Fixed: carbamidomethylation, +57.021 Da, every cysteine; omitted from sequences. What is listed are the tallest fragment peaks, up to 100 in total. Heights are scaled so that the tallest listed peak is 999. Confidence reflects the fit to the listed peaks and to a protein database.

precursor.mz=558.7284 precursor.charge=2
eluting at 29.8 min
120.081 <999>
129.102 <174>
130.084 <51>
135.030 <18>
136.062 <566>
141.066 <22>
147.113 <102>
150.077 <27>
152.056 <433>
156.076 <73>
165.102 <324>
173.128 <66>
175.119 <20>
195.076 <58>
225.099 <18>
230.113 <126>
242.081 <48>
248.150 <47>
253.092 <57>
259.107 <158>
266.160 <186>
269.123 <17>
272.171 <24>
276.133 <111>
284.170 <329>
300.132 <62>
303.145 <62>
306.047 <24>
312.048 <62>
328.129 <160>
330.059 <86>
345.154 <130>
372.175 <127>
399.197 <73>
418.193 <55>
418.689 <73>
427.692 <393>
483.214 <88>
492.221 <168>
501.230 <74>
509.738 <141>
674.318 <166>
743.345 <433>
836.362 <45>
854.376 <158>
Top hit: FQS(+79.97)FQDHK, 99%
Modified residues: phosphorylation on S3 | Share of listed intensity explained: 52% | Bond coverage: 5 of 7 | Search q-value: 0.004 | From protein: Protein FRG1 (FRG1, Q14331) | Taxon: Homo sapiens | Stretches of unproven order: F1-Q2, F4-Q5
Peak annotations: [(147.113, "y1 +K"), (284.170, "y2 +H"), (399.197, "y3 +D"), (674.318, "y5 +FQ"), (276.133, "b2 +FQ"), (129.102, "y1-18"), (130.084, "y1-17"), (266.160, "y2-18"), (743.345, "y6-98"), (372.175, "y6-98^2+"), (259.107, "b2-17"), (345.154, "b3-98"), (492.221, "b4-98"), (509.738, "precursor-98^2+"), (225.099, "int(DH-28)"), (253.092, "int(DH)"), (120.081, "imm. F")]

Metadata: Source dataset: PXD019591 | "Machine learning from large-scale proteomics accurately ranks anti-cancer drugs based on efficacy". Taxonomy: Homo sapiens. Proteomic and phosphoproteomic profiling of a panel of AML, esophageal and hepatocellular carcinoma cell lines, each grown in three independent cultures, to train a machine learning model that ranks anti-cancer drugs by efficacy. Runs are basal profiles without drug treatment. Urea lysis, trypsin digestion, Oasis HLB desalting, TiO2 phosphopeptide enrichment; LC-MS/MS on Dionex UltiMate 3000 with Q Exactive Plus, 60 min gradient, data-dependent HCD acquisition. Recorded for this sample: material: cancer cell line. Proteins were digested with trypsin. MS used: Q Exactive Plus.